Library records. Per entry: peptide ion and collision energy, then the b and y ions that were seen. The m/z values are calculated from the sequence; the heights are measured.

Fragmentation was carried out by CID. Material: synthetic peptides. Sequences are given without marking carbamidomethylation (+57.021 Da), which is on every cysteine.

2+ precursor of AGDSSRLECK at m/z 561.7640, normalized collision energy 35
244.093	80	b3
307.143	529	y2
331.125	40	b4
353.189	40	y5++
396.705	30	y6++
408.696	20	b8++
418.157	90	b5
436.186	70	y3
440.221	949	y7++
488.711	50	b9++
497.735	579	y8++
526.245	240	y9++
549.270	140	y4
574.258	90	b6
687.342	110	b7
705.371	60	y5
792.403	80	y6
816.385	999	b8
879.435	280	y7
976.415	300	b9
994.462	190	y8

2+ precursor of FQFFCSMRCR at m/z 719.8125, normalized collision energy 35
276.134	999	b2
335.150	268	y2
423.203	535	b3
435.181	54	y6++
491.251	54	y3
508.715	125	y7++
552.741	36	b8++
570.271	89	b4
582.249	500	y8++
622.291	107	y4
632.757	71	b9++
646.278	250	y9++
709.323	125	y5
730.302	18	b5
817.334	36	b6
869.354	161	y6
1016.422	107	y7
1104.475	428	b8
1163.491	89	y8
1264.506	232	b9

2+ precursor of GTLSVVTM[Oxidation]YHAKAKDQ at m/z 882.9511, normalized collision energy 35
262.103	10	y2
359.193	10	b4
390.198	60	y3
458.261	30	b5
461.235	80	y4
557.329	10	b6
589.330	100	y5
604.790	20	y10++
652.837	20	b12++
654.324	40	y11++
658.377	20	b7
660.367	120	y6
688.356	100	b13++
703.858	40	y12++
747.375	90	y13++
752.403	450	b14++
797.426	110	y7
803.917	40	y14++
805.412	20	b8
809.917	999	b15++
854.440	40	y15++
960.490	80	y8
968.476	10	b9
1105.535	70	b10
1107.525	80	y9
1176.572	100	b11
1208.573	130	y10
1304.667	110	b12
1307.641	90	y11
1375.704	50	b13
1406.710	20	y12
1493.742	20	y13
1503.799	10	b14

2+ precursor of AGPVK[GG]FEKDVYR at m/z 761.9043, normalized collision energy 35
226.119	10	b3
325.187	30	b4
338.182	60	y2
437.251	310	y3
543.783	10	b9++
552.278	170	y4
567.325	160	b5
593.317	10	b10++
599.814	340	y8++
649.349	20	y9++
674.848	20	b11++
680.373	240	y5
697.875	999	y10++
714.393	90	b6
726.386	190	y11++
809.415	230	y6
843.436	110	b7
956.484	599	y7
971.531	40	b8
1086.558	150	b9
1185.626	50	b10
1198.621	170	y8
1297.690	40	y9
1348.690	50	b11

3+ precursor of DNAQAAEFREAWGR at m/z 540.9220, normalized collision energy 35
230.077	180	b2
301.114	130	b3
387.704	40	y6++
418.220	60	y3
429.173	60	b4
461.238	190	y7++
489.257	30	y4
500.210	90	b5
502.233	130	b9++
525.759	270	y8++
561.278	649	y9++
566.755	20	b10++
571.247	30	b6
596.797	939	y10++
602.273	30	b11++
618.299	30	y5
660.826	569	y11++
695.313	20	b12++
696.344	999	y12++
700.290	20	b7

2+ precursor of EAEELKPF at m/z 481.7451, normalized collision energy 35
166.086	410	y1
201.087	500	b2
252.663	160	y4++
263.139	20	y2
317.184	30	y5++
330.130	110	b3
350.679	10	b6++
381.705	140	y6++
391.234	70	y3
399.206	330	b7++
417.224	20	y7++
459.172	450	b4
504.318	639	y4
633.361	260	y5
700.351	20	b6
762.403	999	y6
797.404	529	b7

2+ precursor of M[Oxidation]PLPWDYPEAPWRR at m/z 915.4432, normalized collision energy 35
358.180	60	b3
537.778	180	y8++
595.291	40	y9++
614.352	40	y4
641.312	60	b5
685.389	240	y5
736.857	180	y11++
756.339	659	b6
793.399	280	y12++
814.432	80	y6
828.387	60	b13++
841.926	40	y13++
919.402	60	b7
1074.548	999	y8
1145.497	80	b9
1472.707	40	y11
1655.767	60	b13

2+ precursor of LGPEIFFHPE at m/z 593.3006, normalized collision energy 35
397.208	30	b4
508.248	999	y8++
510.292	300	b5
519.774	40	b9++
529.241	50	y4
536.759	110	y9++
657.361	50	b6
676.309	170	y5
789.393	60	y6
918.436	20	y7
1015.488	40	y8
1072.510	40	y9

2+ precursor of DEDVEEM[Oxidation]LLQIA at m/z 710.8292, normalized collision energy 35
203.139	21	y2
245.077	21	b2
331.198	103	y3
360.104	72	b3
444.282	62	y4
459.172	103	b4
557.366	62	y5
588.215	175	b5
717.257	62	b6
833.444	154	y7
864.293	113	b7
962.486	124	y8
977.377	175	b8
1061.555	10	y9
1090.461	391	b9
1218.519	999	b10

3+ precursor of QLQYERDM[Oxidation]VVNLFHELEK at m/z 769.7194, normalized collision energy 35
276.155	69	y2
370.208	34	b3
389.239	69	y3
401.708	69	y6++
458.250	172	y7++
515.272	138	y8++
518.282	172	y4
540.743	69	b8++
564.806	207	y9++
590.277	138	b9++
614.340	34	y10++
639.811	103	b10++
655.341	379	y5
662.314	103	b5
687.858	310	y11++
696.832	69	b11++
745.371	276	y12++
753.375	241	b12++
802.409	482	y6
818.416	103	b6
823.422	207	y13++
826.909	34	b13++
887.943	276	y14++
895.438	103	b14++
915.493	172	y7
933.442	34	b7
959.959	34	b15++
969.475	482	y15++
1016.501	103	b16++
1029.536	655	y8
1033.504	999	y16++
1080.478	103	b8
1090.046	103	y17++
1128.605	172	y9
1227.673	34	y10
1278.615	34	b10
1374.709	34	y11

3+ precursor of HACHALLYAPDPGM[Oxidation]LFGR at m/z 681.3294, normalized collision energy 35
289.119	20	b5++
345.661	60	b6++
379.209	10	y3
397.205	70	y7++
402.203	170	b7++
483.734	250	b8++
492.293	20	y4
503.245	569	y9++
506.193	20	b4
519.253	999	b9++
538.763	80	y10++
567.779	30	b10++
577.230	20	b5
620.295	50	y11++
625.293	160	b11++
639.328	30	y5
673.819	20	b12++
690.314	30	b6
696.350	10	y6
702.330	20	b13++
768.898	20	y14++
775.848	20	b14++
793.403	180	y7
803.398	60	b7
832.390	40	b15++
837.427	20	y15++
905.924	30	b16++
908.429	40	y8
934.435	20	b17++
966.461	50	b8
1005.482	490	y9
1037.499	200	b9
1076.519	40	y10
1239.583	20	y11
1249.578	20	b11

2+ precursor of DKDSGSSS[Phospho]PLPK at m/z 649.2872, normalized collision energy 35
244.129	90	b2
359.156	50	b3
446.188	20	b4
454.302	60	y4
470.213	20	y9++
503.210	20	b5
527.726	999	y10++
576.234	30	b11++
590.242	10	b6
591.774	290	y11++
621.301	150	y5
795.365	10	y7
844.272	10	b8
852.386	10	y8
939.418	50	y9
1054.409	140	b10

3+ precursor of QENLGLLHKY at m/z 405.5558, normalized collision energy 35
280.663	133	y4++
310.176	133	y2
337.205	67	y5++
365.716	999	y6++
422.258	133	y7++
447.235	133	y3
479.279	533	y8++
560.319	67	y4